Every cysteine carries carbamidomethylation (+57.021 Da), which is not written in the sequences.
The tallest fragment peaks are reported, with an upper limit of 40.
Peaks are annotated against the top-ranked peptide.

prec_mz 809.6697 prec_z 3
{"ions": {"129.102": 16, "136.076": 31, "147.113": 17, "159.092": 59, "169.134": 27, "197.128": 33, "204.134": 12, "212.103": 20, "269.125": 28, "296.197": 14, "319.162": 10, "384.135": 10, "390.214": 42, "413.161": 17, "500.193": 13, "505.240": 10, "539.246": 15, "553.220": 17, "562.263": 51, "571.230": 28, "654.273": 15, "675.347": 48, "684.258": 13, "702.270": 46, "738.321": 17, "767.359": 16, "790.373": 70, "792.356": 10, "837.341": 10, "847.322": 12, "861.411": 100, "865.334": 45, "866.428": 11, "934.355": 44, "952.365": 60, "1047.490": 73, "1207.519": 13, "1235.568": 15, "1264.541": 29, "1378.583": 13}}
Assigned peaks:
ion	m/z
y1-H2O	129.10
Y immonium	136.08
y1	147.11
W immonium	159.09
internal PN	212.10
internal PNG	269.13
y3	390.21
b4	413.16
b5	500.19
y4	505.24
b6-H2O	553.22
y5	562.26
b6	571.23
y6	675.35
b7-H2O	684.26
b7	702.27
y13++	738.32
y7	790.37
a8	837.34
b8-H2O	847.32
y8	861.41
b8	865.33
b9-H2O	934.36
b9	952.37
y9	1047.49
y10	1207.52
y11	1264.54
y12	1378.58
Leading candidate: SMGHSAMYSPNGCWADLGDGWK
Chance of being right: 99%
Chemical formula: C104H147N29O33S3
Calculated monoisotopic mass: 2425.9878 Da
Intensity explained: 83%
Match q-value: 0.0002
Measured neutral mass: 2425.987 Da
Order not fixed by the main ion series: S1-H4, G20-W21

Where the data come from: The sample was obtained from Prevotella intermedia ATCC 25611 = DSM 20706. Sample conditions: strain: ATCC 25611. Proteins were cut into peptides with trypsin. Which instrument? Orbitrap Fusion Lumos.